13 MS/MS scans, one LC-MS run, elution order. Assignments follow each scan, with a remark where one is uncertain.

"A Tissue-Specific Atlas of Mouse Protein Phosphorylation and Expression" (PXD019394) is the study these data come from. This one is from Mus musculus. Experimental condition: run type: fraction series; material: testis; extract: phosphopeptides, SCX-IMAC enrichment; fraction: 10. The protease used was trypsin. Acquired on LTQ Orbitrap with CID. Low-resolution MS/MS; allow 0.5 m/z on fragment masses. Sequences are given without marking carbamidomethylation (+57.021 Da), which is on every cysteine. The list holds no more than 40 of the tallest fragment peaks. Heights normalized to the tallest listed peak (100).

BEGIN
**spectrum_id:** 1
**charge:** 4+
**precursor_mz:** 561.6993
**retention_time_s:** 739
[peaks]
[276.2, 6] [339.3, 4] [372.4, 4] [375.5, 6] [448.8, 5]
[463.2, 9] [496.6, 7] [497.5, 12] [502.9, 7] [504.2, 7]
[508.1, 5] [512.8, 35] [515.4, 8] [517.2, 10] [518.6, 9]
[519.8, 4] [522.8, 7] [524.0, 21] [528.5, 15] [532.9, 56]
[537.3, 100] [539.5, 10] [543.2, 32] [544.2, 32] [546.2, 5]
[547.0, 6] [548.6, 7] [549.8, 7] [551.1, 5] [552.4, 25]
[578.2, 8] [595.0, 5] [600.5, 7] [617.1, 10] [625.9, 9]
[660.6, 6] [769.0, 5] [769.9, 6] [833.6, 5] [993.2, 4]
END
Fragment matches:
463.2  y3
578.2  y4
625.9  y10 2+
552.4  y9-H2O 2+
543.2  b5-H3PO4
448.8  b8-H3PO4 2+
497.5  y8 2+ or b8 2+
537.3  precursor-H3PO4 4+
Best match: TKS[Phospho]DES[Phospho]GEEKNGDEDCQR (weak, 50%); T[Phospho]KSDES[Phospho]GEEKNGDEDCQR (very weak, 35%)
The doubt is over which residue is modified.
Source protein: La-related protein 1 (Larp1, Q6ZQ58)
Neutral mass: 2242.768 Da

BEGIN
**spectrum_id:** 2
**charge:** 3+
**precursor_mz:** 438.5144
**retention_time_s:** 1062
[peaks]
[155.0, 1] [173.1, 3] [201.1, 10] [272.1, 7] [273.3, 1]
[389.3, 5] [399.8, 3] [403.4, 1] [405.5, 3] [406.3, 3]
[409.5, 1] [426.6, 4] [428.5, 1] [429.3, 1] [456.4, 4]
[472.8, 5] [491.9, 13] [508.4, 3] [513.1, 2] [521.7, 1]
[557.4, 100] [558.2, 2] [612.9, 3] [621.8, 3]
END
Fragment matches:
272.1  y2
456.4  y7 2+
491.9  y8 2+
557.4  y9 2+
621.8  y10 2+
201.1  b2
508.4  y9-H3PO4 2+
612.9  y10-H2O 2+
472.8  b9-H3PO4 2+
173.1  a2
Best match: AEMADSNRS[Phospho]PR (strong, 85%); AEMADS[Phospho]NRSPR (very weak, 15%)
The doubt is over which residue is modified.
Matched intensity: 84%
Backbone bonds with an ion: 5 of 10
Source protein: DNA (cytosine-5)-methyltransferase 1 (Dnmt1, P13864)
Neutral mass: 1312.521 Da

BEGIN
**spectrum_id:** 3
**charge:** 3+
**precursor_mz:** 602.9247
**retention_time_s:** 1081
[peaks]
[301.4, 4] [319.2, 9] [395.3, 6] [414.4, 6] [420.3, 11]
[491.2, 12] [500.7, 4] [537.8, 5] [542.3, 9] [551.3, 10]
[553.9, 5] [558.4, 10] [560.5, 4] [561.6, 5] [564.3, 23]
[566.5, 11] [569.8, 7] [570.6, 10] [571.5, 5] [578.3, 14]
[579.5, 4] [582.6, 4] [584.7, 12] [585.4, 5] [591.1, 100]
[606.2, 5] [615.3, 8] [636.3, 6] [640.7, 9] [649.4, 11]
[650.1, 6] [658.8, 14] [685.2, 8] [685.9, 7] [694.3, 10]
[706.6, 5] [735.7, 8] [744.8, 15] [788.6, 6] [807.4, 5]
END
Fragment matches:
319.2  y3
420.3  y4
491.2  y5
578.3  y6
649.4  y7
807.4  y9
500.7  b9 2+
615.3  b12 2+
658.8  b13 2+
744.8  b15 2+
542.3  b10-H2O 2+
566.5  b12-H3PO4 2+
551.3  b10 2+ or b5-H2O
694.3  b14 2+ or y14-H2O 2+
570.6  precursor-H3PO4 3+
Best match: SRTGS[Phospho]ESSQTGASATSGR (very weak, 25%); SRTGSES[Phospho]SQTGASATSGR (very weak, 25%); S[Phospho]RTGSESSQTGASATSGR (very weak, 20%); SRT[Phospho]GSESSQTGASATSGR (very weak, 10%)
The doubt is over which residue is modified.
Neutral mass: 1805.752 Da

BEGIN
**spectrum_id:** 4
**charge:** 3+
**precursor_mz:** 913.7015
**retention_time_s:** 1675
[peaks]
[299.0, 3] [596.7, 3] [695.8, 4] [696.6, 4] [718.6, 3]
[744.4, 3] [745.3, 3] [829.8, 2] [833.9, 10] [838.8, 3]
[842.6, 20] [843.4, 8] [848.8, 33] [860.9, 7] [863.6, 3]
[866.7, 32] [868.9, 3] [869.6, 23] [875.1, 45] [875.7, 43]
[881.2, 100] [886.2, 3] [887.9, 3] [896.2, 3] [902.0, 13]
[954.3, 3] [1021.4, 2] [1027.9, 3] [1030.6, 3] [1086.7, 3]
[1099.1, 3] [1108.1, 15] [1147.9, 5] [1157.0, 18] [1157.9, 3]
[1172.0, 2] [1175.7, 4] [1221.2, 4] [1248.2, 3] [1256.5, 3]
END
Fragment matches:
1030.6  y17 2+
1157.0  y20 2+
1221.2  y21 2+
1256.5  y22 2+
875.7  y23 3+
299.0  b3
695.8  y12-H3PO4 2+
1021.4  y17-H2O 2+
1108.1  y20-H3PO4 2+
1147.9  y20-H2O 2+
1172.0  y21-H3PO4 2+
1248.2  b23-H3PO4 2+
881.2  precursor-H3PO4 3+
Best match: NLAKPGVTSTS[Phospho]DS[Phospho]EDEDDQEGEKK (very weak, 30%); NLAKPGVTS[Phospho]TSDS[Phospho]EDEDDQEGEKK (very weak, 30%); NLAKPGVT[Phospho]STSDS[Phospho]EDEDDQEGEKK (very weak, 15%); NLAKPGVTST[Phospho]SDS[Phospho]EDEDDQEGEKK (very weak, 10%)
The doubt is over which residue is modified.
Source protein: PC4 and SFRS1-interacting protein (Psip1, Q99JF8)
Neutral mass: 2738.083 Da

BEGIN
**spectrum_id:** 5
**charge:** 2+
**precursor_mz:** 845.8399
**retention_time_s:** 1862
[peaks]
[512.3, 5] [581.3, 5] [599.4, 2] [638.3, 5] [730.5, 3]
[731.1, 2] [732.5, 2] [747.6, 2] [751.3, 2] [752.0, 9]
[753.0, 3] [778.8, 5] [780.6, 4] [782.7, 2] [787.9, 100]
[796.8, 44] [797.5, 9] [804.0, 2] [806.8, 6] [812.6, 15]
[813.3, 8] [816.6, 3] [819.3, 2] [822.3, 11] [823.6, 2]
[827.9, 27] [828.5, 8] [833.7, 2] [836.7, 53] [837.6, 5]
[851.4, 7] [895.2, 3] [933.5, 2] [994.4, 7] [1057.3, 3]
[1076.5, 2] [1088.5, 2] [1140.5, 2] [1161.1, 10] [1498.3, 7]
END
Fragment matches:
751.3  y6
822.3  y7
994.4  y9
1161.1  y10
581.3  y10 2+
512.3  b4-H2O
1498.3  b13-H2O
796.8  precursor-H3PO4 2+
836.7  precursor-H2O 2+
Best match: EREDS[Phospho]GDAETQAFR (strong, 90%)
Matched intensity: 37%
Backbone bonds with an ion: 4 of 13
Source protein: Bromodomain-containing protein 7 (Brd7, O88665)
Neutral mass: 1689.665 Da

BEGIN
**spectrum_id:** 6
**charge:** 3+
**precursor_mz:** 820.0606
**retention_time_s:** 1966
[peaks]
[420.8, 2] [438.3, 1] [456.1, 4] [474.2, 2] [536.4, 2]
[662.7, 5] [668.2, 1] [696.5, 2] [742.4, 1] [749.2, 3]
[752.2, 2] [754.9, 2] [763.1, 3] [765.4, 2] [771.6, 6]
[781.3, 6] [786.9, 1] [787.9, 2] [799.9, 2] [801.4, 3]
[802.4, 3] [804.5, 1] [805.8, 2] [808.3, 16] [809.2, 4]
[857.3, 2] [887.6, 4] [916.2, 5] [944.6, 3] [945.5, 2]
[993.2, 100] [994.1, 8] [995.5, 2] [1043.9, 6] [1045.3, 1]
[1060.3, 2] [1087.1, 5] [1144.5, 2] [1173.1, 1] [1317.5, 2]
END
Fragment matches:
536.4  y10 2+
801.4  y16 2+
887.6  y18 2+
916.2  y19 2+
993.2  y21 2+
662.7  y21 3+
1043.9  y22 2+
1087.1  y23 2+
456.1  b5-H2O
Best match: LGDSTPGGGDSAVESGPAPSKVESTR (strong, 90%)
Matched intensity: 60%
Backbone bonds with an ion: 7 of 25
Source protein: Dynein axonemal assembly factor 3 (Dnaaf3, Q3UYV8)
Neutral mass: 2457.160 Da

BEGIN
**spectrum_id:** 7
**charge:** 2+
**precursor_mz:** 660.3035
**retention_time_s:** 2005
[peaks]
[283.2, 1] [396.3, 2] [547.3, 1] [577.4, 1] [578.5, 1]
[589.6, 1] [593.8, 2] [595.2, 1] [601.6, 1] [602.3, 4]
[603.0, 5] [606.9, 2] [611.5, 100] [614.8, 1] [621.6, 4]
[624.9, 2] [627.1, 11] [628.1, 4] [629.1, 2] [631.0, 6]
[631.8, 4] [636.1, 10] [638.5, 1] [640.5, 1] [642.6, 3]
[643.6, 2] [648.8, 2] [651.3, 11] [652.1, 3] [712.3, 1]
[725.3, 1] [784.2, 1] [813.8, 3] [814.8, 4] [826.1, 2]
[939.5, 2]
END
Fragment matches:
283.2  b3-H3PO4
396.3  b4-H3PO4
611.5  precursor-H3PO4 2+
651.3  precursor-H2O 2+
Best match: RGS[Phospho]LTFAGESSK (strong, 90%)
Matched intensity: 56%
Backbone bonds with an ion: 0 of 11
Source protein: Protein FAM83H (Fam83h, Q148V8)
Neutral mass: 1318.592 Da

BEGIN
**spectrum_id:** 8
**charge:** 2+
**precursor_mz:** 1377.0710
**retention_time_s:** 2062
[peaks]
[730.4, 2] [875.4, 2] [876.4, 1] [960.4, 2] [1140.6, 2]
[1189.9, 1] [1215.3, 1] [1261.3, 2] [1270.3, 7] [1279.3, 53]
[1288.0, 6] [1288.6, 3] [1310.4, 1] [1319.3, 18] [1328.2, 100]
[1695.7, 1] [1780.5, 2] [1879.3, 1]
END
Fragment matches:
960.4  y9
875.4  b7
1780.5  y17-H3PO4
1140.6  y21-H3PO4 2+
1695.7  b15-H3PO4
1328.2  precursor-H3PO4 2+
876.4  b7 isotope
Best match: FIDKDQQPS[Phospho]GS[Phospho]EGEDDDAEAALKK (weak, 60%)
Neutral mass: 2752.127 Da

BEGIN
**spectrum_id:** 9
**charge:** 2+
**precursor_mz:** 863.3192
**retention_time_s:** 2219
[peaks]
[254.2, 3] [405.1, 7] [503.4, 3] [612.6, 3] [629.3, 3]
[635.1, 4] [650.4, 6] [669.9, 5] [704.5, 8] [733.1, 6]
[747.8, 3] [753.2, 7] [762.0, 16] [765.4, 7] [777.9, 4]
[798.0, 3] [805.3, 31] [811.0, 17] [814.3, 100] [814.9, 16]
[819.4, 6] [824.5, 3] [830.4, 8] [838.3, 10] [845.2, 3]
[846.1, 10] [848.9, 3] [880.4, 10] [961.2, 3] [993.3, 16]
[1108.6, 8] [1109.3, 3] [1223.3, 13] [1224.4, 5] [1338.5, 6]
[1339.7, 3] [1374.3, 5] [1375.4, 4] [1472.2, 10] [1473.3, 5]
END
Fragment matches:
733.1  y6
846.1  y7
961.2  y8
1472.2  y13
254.2  b2
650.4  b6
765.4  b7
880.4  b8
993.3  b9
1108.6  b10
1223.3  b11
1338.5  b12
753.2  b13 2+
811.0  b14 2+
405.1  y4-H3PO4
635.1  y6-H3PO4
1374.3  y13-H3PO4
704.5  b13-H3PO4 2+
762.0  b14-H3PO4 2+
814.3  precursor-H3PO4 2+
1224.4  b11 isotope
1473.3  y13 isotope
Best match: RPPPAMDDLDDDS[Phospho]DS (strong, 95%)
Matched intensity: 71%
Backbone bonds with an ion: 10 of 14
Source protein: Prostaglandin E synthase 3 like (Ptges3l, A2A4P5)
Neutral mass: 1724.624 Da

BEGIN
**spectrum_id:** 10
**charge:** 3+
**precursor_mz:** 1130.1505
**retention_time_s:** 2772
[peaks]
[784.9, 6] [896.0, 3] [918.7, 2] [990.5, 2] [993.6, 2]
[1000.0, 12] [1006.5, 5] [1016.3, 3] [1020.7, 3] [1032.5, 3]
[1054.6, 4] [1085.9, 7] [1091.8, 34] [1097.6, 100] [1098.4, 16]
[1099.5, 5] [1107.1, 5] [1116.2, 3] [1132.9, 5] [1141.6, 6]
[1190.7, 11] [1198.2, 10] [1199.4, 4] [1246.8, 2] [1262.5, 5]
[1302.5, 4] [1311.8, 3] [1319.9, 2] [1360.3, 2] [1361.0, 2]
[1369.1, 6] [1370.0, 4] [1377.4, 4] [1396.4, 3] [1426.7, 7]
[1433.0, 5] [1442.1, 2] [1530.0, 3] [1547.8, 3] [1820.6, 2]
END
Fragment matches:
784.9  y13 2+
1006.5  y17 2+
1107.1  y19 2+
1190.7  y20 2+
1311.8  y22 2+
1369.1  y23 2+
1426.7  y24 2+
1547.8  y26 2+
1377.4  b11
1820.6  b15
993.6  y8-H2O
1141.6  y20-H3PO4 2+
1198.2  y21-H3PO4 2+
1442.1  y25-H3PO4 2+
1098.4  y19-H2O 2+ or y19-NH3 2+
1097.6  precursor-H3PO4 3+
Best match: MYLEDDELS[Phospho]NSNEAEVEEAEEREHLLSK (moderate, 65%); MYLEDDELSNS[Phospho]NEAEVEEAEEREHLLSK (very weak, 20%)
The doubt is over which residue is modified.
Source protein: Synaptonemal complex protein 2 (Sycp2, Q9CUU3)
Neutral mass: 3387.430 Da

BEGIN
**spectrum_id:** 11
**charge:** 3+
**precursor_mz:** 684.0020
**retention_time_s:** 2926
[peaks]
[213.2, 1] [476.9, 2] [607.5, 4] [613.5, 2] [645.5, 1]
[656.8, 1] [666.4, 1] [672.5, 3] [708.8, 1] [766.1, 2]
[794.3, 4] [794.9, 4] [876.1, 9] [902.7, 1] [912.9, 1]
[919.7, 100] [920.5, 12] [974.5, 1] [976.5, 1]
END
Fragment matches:
766.1  y12 2+
876.1  y14 2+
919.7  y15 2+
607.5  y15-H2O 3+
Best match: VISYGNDYADLPEYFKR (very strong, 99%)
Matched intensity: 76%
Backbone bonds with an ion: 3 of 16
Source protein: Protein FAM118B (Fam118b, Q8C569)
Neutral mass: 2048.984 Da

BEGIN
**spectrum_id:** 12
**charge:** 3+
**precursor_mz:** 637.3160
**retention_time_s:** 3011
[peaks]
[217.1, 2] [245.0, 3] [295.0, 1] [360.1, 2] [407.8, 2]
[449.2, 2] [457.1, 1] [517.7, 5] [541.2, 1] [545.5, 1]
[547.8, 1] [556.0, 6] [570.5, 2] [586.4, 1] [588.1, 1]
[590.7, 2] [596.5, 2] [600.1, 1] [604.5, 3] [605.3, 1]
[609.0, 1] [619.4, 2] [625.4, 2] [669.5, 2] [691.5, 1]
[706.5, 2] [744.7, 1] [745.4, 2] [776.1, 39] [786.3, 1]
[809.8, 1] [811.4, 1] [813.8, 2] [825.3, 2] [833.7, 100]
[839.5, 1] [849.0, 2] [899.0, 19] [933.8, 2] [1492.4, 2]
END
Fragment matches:
776.1  y13 2+
517.7  y13 3+
833.7  y14 2+
556.0  y14 3+
899.0  y15 2+
245.0  b2
596.5  y10-H2O 2+
Best match: IMDPDEQLETLHEALR (very strong, 99%)
Matched intensity: 77%
Backbone bonds with an ion: 3 of 15
Source protein: N-chimaerin (Chn1, Q91V57)
Neutral mass: 1908.926 Da

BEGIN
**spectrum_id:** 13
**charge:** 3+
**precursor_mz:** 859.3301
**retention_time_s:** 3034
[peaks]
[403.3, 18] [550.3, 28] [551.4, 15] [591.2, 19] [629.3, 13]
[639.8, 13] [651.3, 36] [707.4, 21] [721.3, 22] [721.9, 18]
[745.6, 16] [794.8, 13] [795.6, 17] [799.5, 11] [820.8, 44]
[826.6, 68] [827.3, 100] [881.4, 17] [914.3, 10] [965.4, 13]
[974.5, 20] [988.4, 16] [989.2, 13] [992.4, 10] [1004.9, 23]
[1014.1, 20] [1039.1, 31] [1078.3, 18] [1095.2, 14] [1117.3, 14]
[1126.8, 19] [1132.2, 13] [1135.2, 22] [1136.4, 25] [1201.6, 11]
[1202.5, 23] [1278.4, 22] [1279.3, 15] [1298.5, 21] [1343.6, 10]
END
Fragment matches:
403.3  y3
550.3  y4
651.3  y5
881.4  y7
1278.4  y10
639.8  y10 2+
721.3  y11 2+
794.8  y12 2+
974.5  y15 2+
1039.1  y16 2+
1132.2  y17 2+
629.3  b5
988.4  b8
1298.5  b10
707.4  b11 2+
1014.1  b16 2+
1201.6  b19 2+
799.5  b13-H3PO4 2+
914.3  b15-H3PO4 2+
1004.9  b16-H2O 2+
1095.2  b18-H3PO4 2+
826.6  precursor-H3PO4 3+
989.2  b8 isotope
1279.3  y10 isotope
Best match: AKNWEDEDFYDS[Phospho]DDDTFLDR (very strong, 99%)
Matched intensity: 56%
Backbone bonds with an ion: 12 of 19
Source protein: Solute carrier family 4 (anion exchanger), member 1, adaptor protein (Slc4a1ap, E9PX68)
Neutral mass: 2574.968 Da